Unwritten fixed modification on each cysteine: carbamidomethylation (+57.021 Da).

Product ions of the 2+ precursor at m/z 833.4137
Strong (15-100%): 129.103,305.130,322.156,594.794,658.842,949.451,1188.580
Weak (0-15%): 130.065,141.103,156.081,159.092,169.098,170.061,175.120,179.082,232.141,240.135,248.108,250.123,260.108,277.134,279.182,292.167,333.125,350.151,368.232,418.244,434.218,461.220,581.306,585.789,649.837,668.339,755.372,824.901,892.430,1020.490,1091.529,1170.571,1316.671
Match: WYKPAAGHSSYSVGR
Reliability: near certain, 99%
Modified residues: none; Chemical formula: C76H108N22O21; Mass error: +4.1 ppm; Bonds covered: 12 of 14; Observed mass: 1664.813 Da; Order not fixed by the main ion series: W1-Y2, S12-V13
Peak annotations:
175.120	y1
232.141	y2
418.244	y4
581.306	y5
668.339	y6
755.372	y7
892.430	y8
949.451	y9
1020.490	y10
1091.529	y11
1188.580	y12
594.794	y12++
1316.671	y13
658.842	y13++
350.151	b2
1170.571	y12-H2O
585.789	y12-H2O++
649.837	y13-H2O++
461.220	b3-NH3
322.156	a2
824.901	prec-NH3++
141.103	internal-PA-CO
169.098	internal-PA
240.135	internal-PAA
292.167	internal-YK
368.232	internal-KPAA
434.218	internal-PAAGH
159.092	Imm-W

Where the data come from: Taxon: Homo sapiens. Peptides were fragmented with HCD.